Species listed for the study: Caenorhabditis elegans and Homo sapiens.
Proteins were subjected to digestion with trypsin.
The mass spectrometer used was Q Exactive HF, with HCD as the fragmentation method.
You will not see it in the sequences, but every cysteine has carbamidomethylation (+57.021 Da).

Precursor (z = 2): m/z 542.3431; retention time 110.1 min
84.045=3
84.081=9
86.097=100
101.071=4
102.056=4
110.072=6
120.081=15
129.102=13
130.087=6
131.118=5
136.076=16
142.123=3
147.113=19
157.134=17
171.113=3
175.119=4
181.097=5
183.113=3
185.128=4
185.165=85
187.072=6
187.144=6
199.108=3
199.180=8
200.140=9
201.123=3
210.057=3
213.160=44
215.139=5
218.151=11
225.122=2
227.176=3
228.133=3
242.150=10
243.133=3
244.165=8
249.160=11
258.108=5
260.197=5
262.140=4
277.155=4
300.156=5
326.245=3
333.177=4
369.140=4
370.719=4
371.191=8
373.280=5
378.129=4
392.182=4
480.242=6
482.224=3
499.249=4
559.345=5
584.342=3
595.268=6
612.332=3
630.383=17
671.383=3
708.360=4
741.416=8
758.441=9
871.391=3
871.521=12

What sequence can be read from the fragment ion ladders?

The precursor appears at m/z 542.3431 with charge 2+; its neutral mass is 1082.672 Da.

y ladder as read from the C-terminus, with water plus a proton (19.018) as the base:
y1 147.113: +128.095 = K
y2 260.197: +113.084 = L/I
y3 373.280: +113.083 = L/I
y ion 559.345: +186.065 = a gap consistent with W, or A + D, or E + G
y ion 630.383: +71.038 = A
y ion 758.441: +128.058 = Q
y ion 871.521: +113.080 = L/I
Difference between MH+ and the last y ion: 212.16 = a gap consistent with L/I + V

b ladder (N-terminus first), start = proton (1.007):
b2 213.160: +212.153 = a gap consistent with L/I + V
b3 326.245: +113.085 = L/I

That gives <gap 212.153>LQA<gap 186.065>LLK; these steps do not settle the rest. Any L could be I.

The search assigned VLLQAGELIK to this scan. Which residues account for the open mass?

VL accounts for the 212.153 gap (calc. 212.152).
GE accounts for the 186.065 gap (calc. 186.064).
Calculated mass 1082.670 Da; observed 1082.672 Da.

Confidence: 0.99
Peak assignments:
m/z 147.113: y1
m/z 260.197: y2
m/z 373.280: y3
m/z 559.345: y5
m/z 630.383: y6
m/z 758.441: y7
m/z 871.521: y8
m/z 213.160: b2
m/z 326.245: b3
m/z 129.102: y1-H2O
m/z 130.087: y1-NH3
m/z 741.416: y7-NH3
m/z 370.719: y7-H2O++
m/z 185.165: a2
m/z 187.072: int(GE)
m/z 199.180: int(LL-CO)
m/z 215.139: int(EL-CO)
m/z 225.122: int(EL-H2O)
m/z 227.176: int(LL)
m/z 242.150: int(LQ)
m/z 243.133: int(EL)
m/z 258.108: int(AGE)
m/z 300.156: int(GEL)
m/z 371.191: int(AGEL)
m/z 84.045: imm. E-H2O
m/z 84.081: imm. K-NH3
m/z 86.097: imm. L/I
m/z 101.071: imm. Q
m/z 102.056: imm. E